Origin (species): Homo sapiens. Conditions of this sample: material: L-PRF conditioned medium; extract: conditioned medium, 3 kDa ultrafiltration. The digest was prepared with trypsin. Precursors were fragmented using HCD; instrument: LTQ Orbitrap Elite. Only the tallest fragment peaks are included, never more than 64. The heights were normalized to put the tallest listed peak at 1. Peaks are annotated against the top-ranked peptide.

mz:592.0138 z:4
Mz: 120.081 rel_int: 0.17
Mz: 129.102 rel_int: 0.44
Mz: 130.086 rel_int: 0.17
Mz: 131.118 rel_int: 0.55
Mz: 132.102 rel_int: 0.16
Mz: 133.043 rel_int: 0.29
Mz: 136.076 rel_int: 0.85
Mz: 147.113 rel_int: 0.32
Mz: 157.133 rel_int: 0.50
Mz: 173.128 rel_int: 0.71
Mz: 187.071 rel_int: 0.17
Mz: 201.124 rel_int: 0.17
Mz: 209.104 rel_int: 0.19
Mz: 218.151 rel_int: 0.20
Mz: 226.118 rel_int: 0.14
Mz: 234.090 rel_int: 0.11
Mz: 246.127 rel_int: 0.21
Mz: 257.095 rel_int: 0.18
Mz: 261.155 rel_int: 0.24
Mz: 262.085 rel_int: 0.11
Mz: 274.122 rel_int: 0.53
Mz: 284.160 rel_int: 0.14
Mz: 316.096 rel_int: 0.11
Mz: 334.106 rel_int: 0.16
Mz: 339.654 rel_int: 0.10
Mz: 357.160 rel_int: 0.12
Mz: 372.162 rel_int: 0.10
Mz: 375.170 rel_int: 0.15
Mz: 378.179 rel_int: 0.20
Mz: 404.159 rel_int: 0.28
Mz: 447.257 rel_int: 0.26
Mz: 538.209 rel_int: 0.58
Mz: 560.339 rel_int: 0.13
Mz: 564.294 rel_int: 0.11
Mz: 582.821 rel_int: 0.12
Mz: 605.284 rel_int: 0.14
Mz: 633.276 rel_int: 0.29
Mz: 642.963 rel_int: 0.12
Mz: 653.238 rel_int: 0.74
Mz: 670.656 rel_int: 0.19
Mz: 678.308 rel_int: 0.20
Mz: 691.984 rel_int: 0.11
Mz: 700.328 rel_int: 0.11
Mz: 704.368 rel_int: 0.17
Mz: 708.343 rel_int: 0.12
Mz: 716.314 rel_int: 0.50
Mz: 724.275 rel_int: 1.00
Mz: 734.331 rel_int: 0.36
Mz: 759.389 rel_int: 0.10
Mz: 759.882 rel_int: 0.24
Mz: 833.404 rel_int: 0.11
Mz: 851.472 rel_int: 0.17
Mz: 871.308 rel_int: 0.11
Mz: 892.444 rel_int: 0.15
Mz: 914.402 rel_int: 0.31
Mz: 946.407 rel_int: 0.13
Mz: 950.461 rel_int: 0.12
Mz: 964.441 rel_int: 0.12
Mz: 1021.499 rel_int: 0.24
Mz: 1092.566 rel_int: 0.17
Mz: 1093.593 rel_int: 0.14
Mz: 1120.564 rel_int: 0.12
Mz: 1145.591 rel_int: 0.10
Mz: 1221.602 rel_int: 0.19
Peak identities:
  147.113 y1 +K
  218.151 y2 +A
  378.179 y3 +C(+57.02)
  538.209 y4 +C(+57.02)
  653.238 y5 +D
  724.275 y6 +A
  871.308 y7 +M(+15.99)
  946.407 y16²⁺
  274.122 b2 +LC(+57.02)
  375.170 b3 +T
  1145.591 b10
  129.102 y1-H2O
  130.086 y1-NH3
  201.124 y2-NH3
  914.402 y16-CH4SO²⁺
  357.160 b3-H2O
  564.294 b10-H2O²⁺
  246.127 a2
  316.096 int. GEM(+15.99)-H2O
  334.106 int. GEM(+15.99)
  133.043 imm(C(cam))
  136.076 imm(Y)
Peptide matches:
1. LC(+57.02)TVATLRETYGEM(+15.99)ADC(+57.02)C(+57.02)AK - 99%
Modified residues: carbamidomethylation on C2, oxidation on M14, carbamidomethylation on C17 and carbamidomethylation on C18; Elemental formula: C95H157N27O35S4; Theoretical neutral mass: 2364.0218 Da; Matched intensity: 45%; Bonds covered: 11 of 19; Protein match: Albumin (ALB, P02768); Protein positions: 98-117; Measured neutral mass: 2364.026 Da; Order not shown by the fragments: L1-C2, A5-T10, Y11-E13
Probably co-isolated: AHYGGFTVQNEANKYQISVNK, 4+, precursor 592.80. Ions: b2 209.104, y2 261.155, y4 447.257, y5 560.339, b6 633.276, y9 1093.593